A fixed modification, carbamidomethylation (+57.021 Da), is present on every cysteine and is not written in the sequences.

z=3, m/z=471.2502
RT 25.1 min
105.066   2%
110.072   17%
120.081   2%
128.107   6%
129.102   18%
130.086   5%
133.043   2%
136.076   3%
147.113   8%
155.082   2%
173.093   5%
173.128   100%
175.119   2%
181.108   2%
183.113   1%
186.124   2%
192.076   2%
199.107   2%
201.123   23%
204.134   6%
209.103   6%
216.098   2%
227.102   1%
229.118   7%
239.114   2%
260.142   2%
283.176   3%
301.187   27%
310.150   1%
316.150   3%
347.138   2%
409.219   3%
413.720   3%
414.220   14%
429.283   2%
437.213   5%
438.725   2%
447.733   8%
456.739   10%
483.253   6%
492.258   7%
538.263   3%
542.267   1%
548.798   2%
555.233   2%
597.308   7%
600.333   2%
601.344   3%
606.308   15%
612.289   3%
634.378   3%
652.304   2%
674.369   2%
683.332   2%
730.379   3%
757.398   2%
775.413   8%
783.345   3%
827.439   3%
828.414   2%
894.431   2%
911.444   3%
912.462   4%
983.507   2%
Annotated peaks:
110.072  imm H
129.102  y1-H2O
130.086  y1-NH3
147.113  y1
155.082  int PG
173.128  a2
181.108  int AH-CO
183.113  b2-H2O
186.124  y2-H2O
201.123  b2
204.134  y2
209.103  int AH
216.098  int TN
229.118  int ID
239.114  int HT
260.142  int MK
283.176  y3-H2O
301.187  y3
310.150  int AHT
316.150  b3
347.138  int TNM
429.283  y4
437.213  int DIAH
447.733  y8-H2O++
456.739  y8++
483.253  y9-H2O++
492.258  y9++
548.798  y10++
597.308  y11-H2O++
606.308  y11++
674.369  y6
757.398  y7-H2O
775.413  y7
983.507  y9
Match: SIDIAHTNMKPGK
Posterior probability: 0.99
Not ruled out: nothing close
Modified residues: none | Formula: C60H102N18O19S | Theoretical neutral mass: 1410.7289 Da | Intensity explained: 78% | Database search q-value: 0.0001

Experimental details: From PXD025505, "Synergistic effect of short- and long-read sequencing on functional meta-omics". Experimental condition: organism: human gut metagenome; material: feces; clinical group: healthy; extract: protein fraction from sequential DNA/RNA/protein extraction, in-gel tryptic digest. Enzyme: trypsin. Data were collected on Q Exactive HF.